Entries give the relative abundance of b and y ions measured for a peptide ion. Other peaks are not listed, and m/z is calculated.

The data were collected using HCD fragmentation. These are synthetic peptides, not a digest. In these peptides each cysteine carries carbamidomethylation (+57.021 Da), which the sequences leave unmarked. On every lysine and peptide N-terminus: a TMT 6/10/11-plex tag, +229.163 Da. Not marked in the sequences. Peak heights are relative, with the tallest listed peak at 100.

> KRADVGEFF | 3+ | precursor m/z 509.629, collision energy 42
[166.086]=73 <y1>
[294.218]=2 <b1^2>
[313.155]=11 <y2>
[372.268]=7 <b2^2>
[407.787]=5 <b3^2>
[465.300]=100 <b4^2>
[514.834]=11 <b5^2>
[543.345]=39 <b6^2>
[587.428]=2 <b1>
[607.867]=48 <b7^2>
[929.593]=3 <b4>
[1214.726]=1 <b7>

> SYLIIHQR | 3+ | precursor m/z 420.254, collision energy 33
[175.119]=18 <y1>
[220.622]=28 <y3^2>
[277.164]=10 <y4^2>
[303.178]=22 <y2>
[317.202]=11 <b1>
[333.706]=3 <y5^2>
[440.236]=81 <y3>
[480.266]=76 <b2>
[553.320]=64 <y4>
[593.350]=100 <b3>
[666.405]=15 <y5>
[706.434]=38 <b4>
[819.518]=4 <b5>

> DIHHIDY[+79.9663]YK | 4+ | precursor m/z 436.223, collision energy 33
[270.173]=2 <y2^2>
[298.174]=1 <b3^2>
[320.842]=4 <b6^3>
[345.197]=18 <b1>
[366.703]=39 <b4^2>
[376.276]=93 <y1>
[401.851]=4 <b7^3>
[423.245]=6 <b5^2>
[458.281]=8 <b2>
[480.759]=100 <b6^2>
[539.339]=16 <y2>
[595.340]=31 <b3>
[602.273]=46 <b7^2>
[732.399]=5 <b4>
[782.369]=2 <y3>

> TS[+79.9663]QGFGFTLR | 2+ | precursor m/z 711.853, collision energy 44
[175.119]=100 <y1>
[288.203]=20 <y2>
[331.218]=30 <b1>
[389.251]=8 <y3>
[536.319]=5 <y4>
[593.341]=9 <y5>
[683.296]=4 <b4>
[740.409]=6 <y6>
[797.430]=11 <y7>
[925.489]=5 <y8>

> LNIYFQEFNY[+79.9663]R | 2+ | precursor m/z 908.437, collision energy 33
[175.119]=42 <y1>
[343.254]=100 <b1>
[418.149]=11 <y2>
[457.297]=87 <b2>
[532.192]=13 <y3>
[570.381]=86 <b3>
[679.260]=56 <y4>
[733.445]=74 <b4>
[808.303]=19 <y5>
[880.513]=49 <b5>
[1008.572]=28 <b6>
[1083.430]=40 <y7>
[1137.614]=55 <b7>
[1246.493]=46 <y8>
[1284.683]=16 <b8>
[1359.577]=19 <y9>
[1473.620]=43 <y10>
[1641.755]=14 <b10>

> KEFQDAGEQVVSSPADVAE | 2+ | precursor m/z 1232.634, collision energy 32
[148.060]=1 <y1>
[219.098]=5 <y2>
[433.193]=2 <y4>
[587.428]=9 <b1>
[601.283]=39 <y6>
[688.315]=8 <y7>
[716.471]=7 <b2>
[746.396]=100 <b9^2>
[775.347]=2 <y8>
[795.930]=95 <b10^2>
[845.464]=64 <b11^2>
[863.539]=4 <b3>
[874.415]=1 <y9>
[888.980]=24 <b12^2>
[932.496]=11 <b13^2>
[991.598]=7 <b4>
[1016.541]=5 <b15^2>
[1074.055]=30 <b16^2>
[1106.625]=24 <b5>
[1123.589]=10 <b17^2>
[1159.107]=5 <b18^2>
[1177.662]=7 <b6>
[1234.683]=3 <b7>
[1363.726]=9 <b8>
[1491.784]=11 <b9>
[1590.853]=10 <b10>
[1689.921]=7 <b11>
[1776.953]=3 <b12>
[1863.985]=2 <b13>

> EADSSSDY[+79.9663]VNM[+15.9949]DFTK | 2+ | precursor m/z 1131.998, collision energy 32
[359.213]=33 <b1>
[376.276]=47 <y1>
[430.250]=17 <b2>
[477.323]=22 <y2>
[545.277]=100 <b3>
[624.392]=74 <y3>
[632.309]=18 <b4>
[719.341]=12 <b5>
[739.419]=12 <y4>
[806.373]=6 <b6>
[886.454]=6 <y5>
[921.400]=42 <b7>
[1000.497]=13 <y6>
[1164.430]=11 <b8>
[1263.498]=14 <b9>
[1342.595]=8 <y8>
[1377.541]=5 <b10>
[1544.654]=3 <y10>
[1639.603]=5 <b12>
[1718.718]=6 <y12>

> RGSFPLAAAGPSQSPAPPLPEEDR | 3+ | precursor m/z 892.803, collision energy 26
[175.119]=10 <y1>
[290.146]=6 <y2>
[419.188]=4 <y3>
[428.214]=2 <y7^2>
[444.269]=4 <b6^2>
[476.740]=96 <y8^2>
[479.787]=15 <b7^2>
[515.306]=25 <b8^2>
[550.824]=25 <b9^2>
[560.785]=8 <y10^2>
[579.335]=31 <b10^2>
[604.301]=4 <y11^2>
[627.861]=2 <b11^2>
[645.284]=38 <y5>
[671.377]=19 <b12^2>
[677.393]=6 <b4>
[735.407]=48 <b13^2>
[758.368]=4 <y6>
[760.373]=15 <y14^2>
[778.923]=100 <b14^2>
[788.884]=10 <y15^2>
[827.449]=4 <b15^2>
[855.421]=21 <y7>
[862.968]=62 <b16^2>
[911.494]=6 <b17^2>
[952.473]=65 <y8>
[958.567]=6 <b7>
[1016.562]=21 <b19^2>
[1023.511]=8 <y9>
[1029.604]=12 <b8>
[1100.641]=21 <b9>
[1120.563]=83 <y10>
[1157.663]=23 <b10>
[1194.131]=4 <b22^2>
[1207.595]=27 <y11>
[1251.645]=8 <b23^2>
[1335.654]=4 <y12>
[1341.748]=2 <b12>
[1422.686]=4 <y13>
[1469.806]=6 <b13>
[1519.739]=8 <y14>
[1556.838]=10 <b14>
[1576.760]=8 <y15>
[1647.797]=2 <y16>
[1724.928]=8 <b16>

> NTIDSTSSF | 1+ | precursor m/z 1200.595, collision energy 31
[344.213]=21 <b1>
[445.261]=42 <b2>
[558.345]=26 <b3>
[673.372]=100 <b4>
[760.404]=26 <b5>
[861.452]=20 <b6>
[948.484]=14 <b7>
[1035.516]=9 <b8>

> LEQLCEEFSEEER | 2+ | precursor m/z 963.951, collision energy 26
[175.119]=78 <y1>
[304.162]=100 <y2>
[343.254]=68 <b1>
[433.204]=42 <y3>
[472.297]=80 <b2>
[562.247]=8 <y4>
[600.355]=52 <b3>
[649.279]=16 <y5>
[713.440]=47 <b4>
[796.347]=44 <y6>
[873.470]=22 <b5>
[925.390]=38 <y7>
[1002.513]=36 <b6>
[1054.432]=14 <y8>
[1131.555]=46 <b7>
[1214.463]=33 <y9>
[1278.624]=20 <b8>
[1327.547]=23 <y10>
[1365.656]=10 <b9>
[1455.606]=30 <y11>
[1494.698]=18 <b10>
[1584.648]=30 <y12>
[1623.741]=29 <b11>
[1752.784]=20 <b12>

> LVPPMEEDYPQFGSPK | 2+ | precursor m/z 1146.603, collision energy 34
[343.254]=70 <b1>
[376.276]=4 <y1>
[442.323]=100 <b2>
[473.328]=37 <y2>
[560.361]=6 <y3>
[617.382]=12 <y4>
[764.450]=11 <y5>
[892.509]=2 <y6>
[925.945]=50 <y14^2>
[989.562]=38 <y7>
[1140.581]=9 <b8>
[1152.625]=16 <y8>
[1267.652]=5 <y9>
[1303.644]=7 <b9>
[1525.737]=3 <y11>
[1850.883]=13 <y14>

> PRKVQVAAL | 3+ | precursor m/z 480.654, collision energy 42
[132.102]=74 <y1>
[203.139]=37 <y2>
[420.795]=5 <b3^2>
[470.329]=29 <b4^2>
[483.324]=8 <b2>
[534.358]=100 <b5^2>
[583.892]=38 <b6^2>
[619.411]=23 <b7^2>